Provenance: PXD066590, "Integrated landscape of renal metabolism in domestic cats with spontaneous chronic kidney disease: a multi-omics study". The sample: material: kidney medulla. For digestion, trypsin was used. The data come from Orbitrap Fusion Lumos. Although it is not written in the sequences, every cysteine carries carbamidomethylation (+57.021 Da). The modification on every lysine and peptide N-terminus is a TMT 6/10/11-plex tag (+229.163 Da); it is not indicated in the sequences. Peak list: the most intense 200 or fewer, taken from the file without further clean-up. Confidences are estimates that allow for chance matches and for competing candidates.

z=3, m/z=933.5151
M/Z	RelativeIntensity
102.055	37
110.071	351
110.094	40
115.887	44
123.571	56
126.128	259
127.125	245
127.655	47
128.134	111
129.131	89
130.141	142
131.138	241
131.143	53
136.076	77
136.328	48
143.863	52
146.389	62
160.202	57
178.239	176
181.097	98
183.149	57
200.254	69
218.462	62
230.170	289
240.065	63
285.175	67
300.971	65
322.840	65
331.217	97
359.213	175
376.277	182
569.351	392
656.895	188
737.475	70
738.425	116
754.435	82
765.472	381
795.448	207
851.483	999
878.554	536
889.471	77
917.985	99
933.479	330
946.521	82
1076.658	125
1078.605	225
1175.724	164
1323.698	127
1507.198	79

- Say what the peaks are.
  376.28 (y1); 754.44 (y4); 851.48 (y5); 1078.61 (y8); 1323.70 (y10); 359.21 (b1); 569.35 (b3); 765.47 (b5); 878.55 (b6); 1076.66 (b8); 1175.72 (b9); 656.90 (b10²⁺); 738.43 (b11²⁺); 795.45 (b12²⁺); 889.47 (b14²⁺); 917.99 (b15²⁺); 331.22 (a1); 737.48 (a5); 102.06 (immonium E); 110.07 (immonium H); 136.08 (immonium Y); 230.17 (tag ion); 126.13 (tag reporter); 127.13 (tag reporter); 128.13 (tag reporter); 129.13 (tag reporter); 130.14 (tag reporter); 131.14 (tag reporter); 131.14 (tag reporter)

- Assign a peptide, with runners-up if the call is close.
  {"EPIPVLPTVHYNMGGIPTNYK": "99%"}

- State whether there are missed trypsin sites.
  No missed sites.

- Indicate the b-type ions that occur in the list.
  b1, b3, b5, b6, b8, b9, b10, b11, b12, b14 and b15.

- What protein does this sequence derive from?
  Succinate dehydrogenase [ubiquinone] flavoprotein subunit, mitochondrial (SDHA, A0ABI7VTC6), residues 410 to 430.